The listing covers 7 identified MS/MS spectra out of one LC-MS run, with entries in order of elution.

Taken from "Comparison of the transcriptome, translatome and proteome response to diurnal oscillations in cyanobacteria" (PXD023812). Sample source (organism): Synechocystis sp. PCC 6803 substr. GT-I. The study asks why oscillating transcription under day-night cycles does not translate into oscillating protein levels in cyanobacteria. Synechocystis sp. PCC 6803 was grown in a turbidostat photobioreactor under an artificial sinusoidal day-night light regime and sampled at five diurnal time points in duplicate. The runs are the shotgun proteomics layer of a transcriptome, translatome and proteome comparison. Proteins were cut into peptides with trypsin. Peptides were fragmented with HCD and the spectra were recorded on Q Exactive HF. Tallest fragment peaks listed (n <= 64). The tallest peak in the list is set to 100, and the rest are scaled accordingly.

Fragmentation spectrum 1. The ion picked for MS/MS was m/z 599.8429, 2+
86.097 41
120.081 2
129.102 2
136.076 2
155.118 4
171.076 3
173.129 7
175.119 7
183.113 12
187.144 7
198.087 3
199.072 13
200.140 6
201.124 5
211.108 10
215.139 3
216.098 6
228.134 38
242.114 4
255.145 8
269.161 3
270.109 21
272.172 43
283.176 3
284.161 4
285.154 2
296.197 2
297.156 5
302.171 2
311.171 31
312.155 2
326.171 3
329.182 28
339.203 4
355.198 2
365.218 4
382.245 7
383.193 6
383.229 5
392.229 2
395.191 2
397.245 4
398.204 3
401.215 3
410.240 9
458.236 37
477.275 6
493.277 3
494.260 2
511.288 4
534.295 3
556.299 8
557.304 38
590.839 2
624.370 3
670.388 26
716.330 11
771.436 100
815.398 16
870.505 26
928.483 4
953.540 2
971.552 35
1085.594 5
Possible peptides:
1) LNTVTLVGEPR [99%]
Error: -0.4 ppm | Matched intensity: 80% | Protein's organism: Synechocystis sp.
Assignments:
86.097 41 imm(L/I)
120.081 2 none
129.102 2 none
136.076 2 none
155.118 4 none
171.076 3 none
173.129 7 internal TV-CO
175.119 7 y1+
183.113 12 internal TV-H2O
187.144 7 internal TL-CO
198.087 3 internal NT-H2O
199.072 13 none
200.140 6 a2+
201.124 5 internal TV
211.108 10 b2-NH3+
215.139 3 internal TL
216.098 6 internal NT
228.134 38 b2+
242.114 4 none
255.145 8 y2-NH3+
269.161 3 none
270.109 21 none
272.172 43 y2+
283.176 3 none
284.161 4 internal TVT-H2O
285.154 2 none
296.197 2 none
297.156 5 none
302.171 2 internal TVT
311.171 31 b3-H2O+
312.155 2 b3-NH3+
326.171 3 none
329.182 28 b3+
339.203 4 none
355.198 2 none
365.218 4 none
382.245 7 none
383.193 6 internal VGEP
383.229 5 none
392.229 2 none
395.191 2 none
397.245 4 none
398.204 3 none
401.215 3 y3+
410.240 9 b4-H2O+
458.236 37 y4+
477.275 6 y9-H2O++
493.277 3 none
494.260 2 none
511.288 4 b5-H2O+
534.295 3 y10-H2O++
556.299 8 none
557.304 38 y5+
590.839 2 precursor-H2O++
624.370 3 b6-H2O+
670.388 26 y6+
716.330 11 none
771.436 100 y7+
815.398 16 none
870.505 26 y8+
928.483 4 none
953.540 2 y9-H2O+
971.552 35 y9+
1085.594 5 y10+

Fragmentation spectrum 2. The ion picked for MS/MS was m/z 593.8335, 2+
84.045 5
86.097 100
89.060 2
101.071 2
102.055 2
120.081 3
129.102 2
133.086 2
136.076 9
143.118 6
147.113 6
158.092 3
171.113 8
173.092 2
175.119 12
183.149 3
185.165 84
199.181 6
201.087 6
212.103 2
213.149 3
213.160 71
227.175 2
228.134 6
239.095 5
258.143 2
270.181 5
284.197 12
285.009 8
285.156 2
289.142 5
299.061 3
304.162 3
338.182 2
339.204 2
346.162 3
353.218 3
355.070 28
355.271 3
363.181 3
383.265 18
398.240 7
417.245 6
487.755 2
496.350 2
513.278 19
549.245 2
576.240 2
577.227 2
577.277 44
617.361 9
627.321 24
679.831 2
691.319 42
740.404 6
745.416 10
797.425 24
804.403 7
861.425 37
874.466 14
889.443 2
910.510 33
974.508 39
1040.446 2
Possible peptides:
1) VILGINPSAM(ox)R [99%]
Error: -1.3 ppm | Matched intensity: 80% | Protein's organism: Synechocystis sp.
Assignments:
84.045 5 none
86.097 100 imm(L/I)
89.060 2 none
101.071 2 none
102.055 2 none
120.081 3 none
129.102 2 none
133.086 2 none
136.076 9 none
143.118 6 internal LG-CO
147.113 6 none
158.092 3 y1-NH3+
171.113 8 internal LG
173.092 2 none
175.119 12 y1+
183.149 3 none
185.165 84 a2+
199.181 6 internal IL-CO
201.087 6 none
212.103 2 internal NP
213.149 3 none
213.160 71 b2+
227.175 2 internal IL
228.134 6 internal IN
239.095 5 none
258.143 2 none
270.181 5 none
284.197 12 internal ILG
285.009 8 none
285.156 2 internal GIN
289.142 5 y5++
299.061 3 none
304.162 3 none
338.182 2 none
339.204 2 none
346.162 3 y6++
353.218 3 none
355.070 28 none
355.271 3 a4+
363.181 3 none
383.265 18 b4+
398.240 7 internal LGIN
417.245 6 none
487.755 2 y9++
496.350 2 b5+
513.278 19 y5-CH4SO+
549.245 2 none
576.240 2 none
577.227 2 none
577.277 44 y5+
617.361 9 none
627.321 24 y6-CH4SO+
679.831 2 none
691.319 42 y6+
740.404 6 y7-CH4SO+
745.416 10 none
797.425 24 y8-CH4SO+
804.403 7 y7+
861.425 37 y8+
874.466 14 none
889.443 2 none
910.510 33 y9-CH4SO+
974.508 39 y9+
1040.446 2 none
Probably co-isolated: EAIEQSILER (2+, m/z 594.32): 201.087 [b2+], 304.162 [y2+], 417.245 [y3+], 617.361 [y5+], 745.416 [y6+], 874.466 [y7+]

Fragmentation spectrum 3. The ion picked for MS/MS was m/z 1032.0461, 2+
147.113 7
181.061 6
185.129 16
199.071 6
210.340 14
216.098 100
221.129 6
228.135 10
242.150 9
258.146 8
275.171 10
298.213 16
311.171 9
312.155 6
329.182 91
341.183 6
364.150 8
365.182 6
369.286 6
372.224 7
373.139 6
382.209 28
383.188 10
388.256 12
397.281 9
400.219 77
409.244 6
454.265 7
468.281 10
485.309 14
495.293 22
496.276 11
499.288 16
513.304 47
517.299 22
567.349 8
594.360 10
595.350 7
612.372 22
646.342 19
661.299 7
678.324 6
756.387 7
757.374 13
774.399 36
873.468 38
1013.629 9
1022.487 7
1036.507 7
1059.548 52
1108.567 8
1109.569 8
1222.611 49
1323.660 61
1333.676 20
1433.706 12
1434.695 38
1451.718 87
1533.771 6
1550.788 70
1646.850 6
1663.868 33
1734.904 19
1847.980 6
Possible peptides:
1) SQLALVQTYWVQEELQK [99%]
Error: +2.0 ppm | Matched intensity: 88% | Protein's organism: Synechocystis sp.
Assignments:
147.113 7 y1+
181.061 6 none
185.129 16 internal LA
199.071 6 b2-NH3+
210.340 14 none
216.098 100 b2+
221.129 6 none
228.135 10 internal VQ
242.150 9 internal QL
258.146 8 y2-NH3+
275.171 10 y2+
298.213 16 internal LAL
311.171 9 b3-H2O+
312.155 6 b3-NH3+
329.182 91 b3+
341.183 6 none
364.150 8 none
365.182 6 none
369.286 6 none
372.224 7 a4+
373.139 6 none
382.209 28 b4-H2O+
383.188 10 b4-NH3+
388.256 12 y3+
397.281 9 internal LALV
400.219 77 b4+
409.244 6 none
454.265 7 none
468.281 10 none
485.309 14 a5+
495.293 22 b5-H2O+
496.276 11 b5-NH3+
499.288 16 y4-H2O+
513.304 47 b5+
517.299 22 y4+
567.349 8 none
594.360 10 b6-H2O+
595.350 7 b6-NH3+
612.372 22 b6+
646.342 19 y5+
661.299 7 none
678.324 6 none
756.387 7 y6-H2O+
757.374 13 y6-NH3+
774.399 36 y6+
873.468 38 y7+
1013.629 9 none
1022.487 7 none
1036.507 7 none
1059.548 52 y8+
1108.567 8 none
1109.569 8 none
1222.611 49 y9+
1323.660 61 y10+
1333.676 20 none
1433.706 12 y11-H2O+
1434.695 38 y11-NH3+
1451.718 87 y11+
1533.771 6 y12-NH3+
1550.788 70 y12+
1646.850 6 y13-NH3+
1663.868 33 y13+
1734.904 19 y14+
1847.980 6 y15+

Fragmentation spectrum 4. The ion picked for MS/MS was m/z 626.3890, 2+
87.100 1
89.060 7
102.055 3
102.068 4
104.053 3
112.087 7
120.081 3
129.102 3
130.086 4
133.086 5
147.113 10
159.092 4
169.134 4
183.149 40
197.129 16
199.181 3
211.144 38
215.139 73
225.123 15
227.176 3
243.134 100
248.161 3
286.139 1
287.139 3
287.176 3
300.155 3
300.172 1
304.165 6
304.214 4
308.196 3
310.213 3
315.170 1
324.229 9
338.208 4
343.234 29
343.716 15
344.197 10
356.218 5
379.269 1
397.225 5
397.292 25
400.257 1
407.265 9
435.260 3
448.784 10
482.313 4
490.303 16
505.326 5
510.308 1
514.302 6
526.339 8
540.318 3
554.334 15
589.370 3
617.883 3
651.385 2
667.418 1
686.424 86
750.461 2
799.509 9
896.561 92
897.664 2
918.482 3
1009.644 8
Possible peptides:
1) ELLPLPVFPVK [99%]
Error: -0.3 ppm | Matched intensity: 85% | Protein's organism: Synechocystis sp.
Assignments:
87.100 1 none
89.060 7 none
102.055 3 a1+
102.068 4 none
104.053 3 none
112.087 7 none
120.081 3 imm(F)
129.102 3 y1-H2O+
130.086 4 y1-NH3+
133.086 5 none
147.113 10 y1+
159.092 4 none
169.134 4 internal PV-CO
183.149 40 internal LP-CO
197.129 16 internal PV
199.181 3 internal LL-CO
211.144 38 internal LP
215.139 73 a2+
225.123 15 b2-H2O+
227.176 3 internal LL
243.134 100 b2+
248.161 3 none
286.139 1 none
287.139 3 none
287.176 3 none
300.155 3 none
300.172 1 none
304.165 6 none
304.214 4 none
308.196 3 internal PLP
310.213 3 internal LPV
315.170 1 none
324.229 9 internal LLP
338.208 4 b3-H2O+
343.234 29 y3+
343.716 15 y6++
344.197 10 internal PVF
356.218 5 b3+
379.269 1 none
397.225 5 none
397.292 25 none
400.257 1 y7++
407.265 9 internal PLPV
435.260 3 b4-H2O+
448.784 10 y8++
482.313 4 none
490.303 16 y4+
505.326 5 y9++
510.308 1 none
514.302 6 none
526.339 8 none
540.318 3 internal PVFPV
554.334 15 internal PLPVF
589.370 3 y5+
617.883 3 none
651.385 2 internal PLPVFP
667.418 1 none
686.424 86 y6+
750.461 2 none
799.509 9 y7+
896.561 92 y8+
897.664 2 none
918.482 3 none
1009.644 8 y9+

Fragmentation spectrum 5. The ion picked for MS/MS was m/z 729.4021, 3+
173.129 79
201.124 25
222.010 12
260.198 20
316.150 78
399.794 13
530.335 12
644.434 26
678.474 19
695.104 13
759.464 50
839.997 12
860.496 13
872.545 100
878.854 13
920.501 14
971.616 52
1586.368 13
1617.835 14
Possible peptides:
1) SLDVSSELAANQVIDTIGILK [90%]
Error: +0.1 ppm | Matched intensity: 74% | Protein's organism: Synechocystis sp.
Assignments:
173.129 79 a2+
201.124 25 b2+
222.010 12 none
260.198 20 y2+
316.150 78 b3+
399.794 13 none
530.335 12 none
644.434 26 y6+
678.474 19 none
695.104 13 none
759.464 50 y7+
839.997 12 none
860.496 13 none
872.545 100 y8+
878.854 13 none
920.501 14 none
971.616 52 y9+
1586.368 13 none
1617.835 14 none

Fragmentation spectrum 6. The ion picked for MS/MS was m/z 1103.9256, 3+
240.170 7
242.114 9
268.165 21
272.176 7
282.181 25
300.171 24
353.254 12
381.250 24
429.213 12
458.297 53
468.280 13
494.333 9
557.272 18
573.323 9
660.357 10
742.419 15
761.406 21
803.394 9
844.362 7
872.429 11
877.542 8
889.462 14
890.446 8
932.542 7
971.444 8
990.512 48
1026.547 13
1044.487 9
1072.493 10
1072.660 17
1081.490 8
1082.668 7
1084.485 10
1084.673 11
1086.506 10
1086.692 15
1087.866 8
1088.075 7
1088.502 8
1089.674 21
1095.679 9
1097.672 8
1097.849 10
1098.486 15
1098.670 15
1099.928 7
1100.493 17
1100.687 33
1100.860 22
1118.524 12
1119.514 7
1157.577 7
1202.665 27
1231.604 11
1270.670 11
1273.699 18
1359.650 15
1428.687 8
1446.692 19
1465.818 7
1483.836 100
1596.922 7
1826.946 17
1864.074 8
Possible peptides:
1) LWEQPSETFLQSPGLLPLAVLTQTSDPTLK [99%]
Error: +0.2 ppm | Matched intensity: 61%
Assignments:
240.170 7 none
242.114 9 internal SPG
268.165 21 internal PGL
272.176 7 a2+
282.181 25 internal PLA
300.171 24 b2+
353.254 12 none
381.250 24 internal PGLL
429.213 12 b3+
458.297 53 y4+
468.280 13 none
494.333 9 internal PLAVL
557.272 18 b4+
573.323 9 y5+
660.357 10 y6+
742.419 15 y14++
761.406 21 y7+
803.394 9 none
844.362 7 none
872.429 11 y8-NH3+
877.542 8 none
889.462 14 y8+
890.446 8 none
932.542 7 y18++
971.444 8 b8+
990.512 48 y9+
1026.547 13 none
1044.487 9 none
1072.493 10 none
1072.660 17 none
1081.490 8 none
1082.668 7 none
1084.485 10 none
1084.673 11 none
1086.506 10 none
1086.692 15 none
1087.866 8 none
1088.075 7 none
1088.502 8 none
1089.674 21 none
1095.679 9 none
1097.672 8 none
1097.849 10 none
1098.486 15 none
1098.670 15 none
1099.928 7 none
1100.493 17 none
1100.687 33 none
1100.860 22 none
1118.524 12 b9+
1119.514 7 none
1157.577 7 none
1202.665 27 y11+
1231.604 11 b10+
1270.670 11 none
1273.699 18 y12+
1359.650 15 b11+
1428.687 8 b12-H2O+
1446.692 19 b12+
1465.818 7 y14-H2O+
1483.836 100 y14+
1596.922 7 y15+
1826.946 17 b16+
1864.074 8 y18+

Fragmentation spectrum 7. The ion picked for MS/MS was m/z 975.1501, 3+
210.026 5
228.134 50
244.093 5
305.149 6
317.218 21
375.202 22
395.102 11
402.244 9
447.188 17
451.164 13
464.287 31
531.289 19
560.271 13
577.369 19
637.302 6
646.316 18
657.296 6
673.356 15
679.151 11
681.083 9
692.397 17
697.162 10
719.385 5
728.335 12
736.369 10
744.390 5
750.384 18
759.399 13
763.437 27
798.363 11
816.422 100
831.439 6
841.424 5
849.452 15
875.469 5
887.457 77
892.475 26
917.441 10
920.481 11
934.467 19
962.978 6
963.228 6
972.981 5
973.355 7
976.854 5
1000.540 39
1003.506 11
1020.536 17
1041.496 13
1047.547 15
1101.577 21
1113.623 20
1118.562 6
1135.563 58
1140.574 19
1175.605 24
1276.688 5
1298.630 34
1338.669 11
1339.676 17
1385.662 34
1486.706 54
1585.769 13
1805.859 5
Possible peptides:
1) INFPFSDLIAGYVTSYDQEADIFGLK [99%]
Error: -1.5 ppm | Matched intensity: 51% | Protein's organism: Synechocystis sp.
Assignments:
210.026 5 none
228.134 50 b2+
244.093 5 internal DQ
305.149 6 none
317.218 21 y3+
375.202 22 b3+
395.102 11 none
402.244 9 none
447.188 17 internal PFSD
451.164 13 none
464.287 31 y4+
531.289 19 none
560.271 13 internal PFSDL
577.369 19 y5+
637.302 6 none
646.316 18 none
657.296 6 none
673.356 15 internal PFSDLI
679.151 11 none
681.083 9 none
692.397 17 y6+
697.162 10 none
719.385 5 none
728.335 12 none
736.369 10 none
744.390 5 none
750.384 18 none
759.399 13 none
763.437 27 y7+
798.363 11 none
816.422 100 none
831.439 6 none
841.424 5 none
849.452 15 none
875.469 5 none
887.457 77 none
892.475 26 y8+
917.441 10 b8-NH3+
920.481 11 none
934.467 19 b8+
962.978 6 none
963.228 6 none
972.981 5 none
973.355 7 none
976.854 5 none
1000.540 39 none
1003.506 11 y9-NH3+
1020.536 17 y9+
1041.496 13 none
1047.547 15 b9+
1101.577 21 none
1113.623 20 none
1118.562 6 none
1135.563 58 y10+
1140.574 19 none
1175.605 24 b11+
1276.688 5 none
1298.630 34 y11+
1338.669 11 b12+
1339.676 17 b12+ iso1
1385.662 34 y12+
1486.706 54 y13+
1585.769 13 y14+
1805.859 5 y16+